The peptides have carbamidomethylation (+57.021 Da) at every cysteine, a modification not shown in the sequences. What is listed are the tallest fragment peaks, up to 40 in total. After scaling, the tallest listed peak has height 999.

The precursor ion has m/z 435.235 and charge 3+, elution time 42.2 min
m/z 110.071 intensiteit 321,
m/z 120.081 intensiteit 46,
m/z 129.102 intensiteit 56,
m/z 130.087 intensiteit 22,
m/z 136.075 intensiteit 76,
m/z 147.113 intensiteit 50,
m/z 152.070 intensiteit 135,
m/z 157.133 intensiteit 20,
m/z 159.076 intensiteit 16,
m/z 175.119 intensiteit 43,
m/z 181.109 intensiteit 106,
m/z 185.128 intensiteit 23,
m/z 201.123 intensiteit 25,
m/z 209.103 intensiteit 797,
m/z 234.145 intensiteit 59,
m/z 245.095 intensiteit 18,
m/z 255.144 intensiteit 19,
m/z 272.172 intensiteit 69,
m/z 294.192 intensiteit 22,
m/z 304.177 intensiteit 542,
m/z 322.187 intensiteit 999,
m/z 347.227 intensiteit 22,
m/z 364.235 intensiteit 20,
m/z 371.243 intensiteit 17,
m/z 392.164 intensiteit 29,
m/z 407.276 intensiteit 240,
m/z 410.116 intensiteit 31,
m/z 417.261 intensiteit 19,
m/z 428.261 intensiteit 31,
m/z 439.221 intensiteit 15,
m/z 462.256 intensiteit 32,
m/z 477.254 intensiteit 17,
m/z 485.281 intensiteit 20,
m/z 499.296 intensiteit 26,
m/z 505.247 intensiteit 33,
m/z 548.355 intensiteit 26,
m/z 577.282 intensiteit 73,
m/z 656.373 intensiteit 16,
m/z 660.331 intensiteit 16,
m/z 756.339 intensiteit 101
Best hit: PM(ox)FIVNTNVPR
Reliability: unlikely, 30%
Other possibilities: P(ox)MFIVNTNVPR [unlikely, 5%]
Positional isomers that this scan does not fully resolve.
Interpreted peaks under the best match: 175.12 [y1] | 272.17 [y2] | 371.24 [y3] | 485.28 [y4] | 245.10 [b2] | 392.16 [b3] | 505.25 [b4] | 255.14 [y2-17] | 477.25 [a4] | 120.08 [Imm-F]

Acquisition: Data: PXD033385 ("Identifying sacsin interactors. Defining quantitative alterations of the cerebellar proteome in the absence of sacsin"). Species in the dataset: Homo sapiens and Mus musculus. Conditions of this sample: strain: C57BL/6; material: cerebellum; genotype: Sacs knockout; extract: whole tissue lysate (8 M urea); method: Orbitrap Exploris 480. The protease used was trypsin. Ions fragmented via HCD.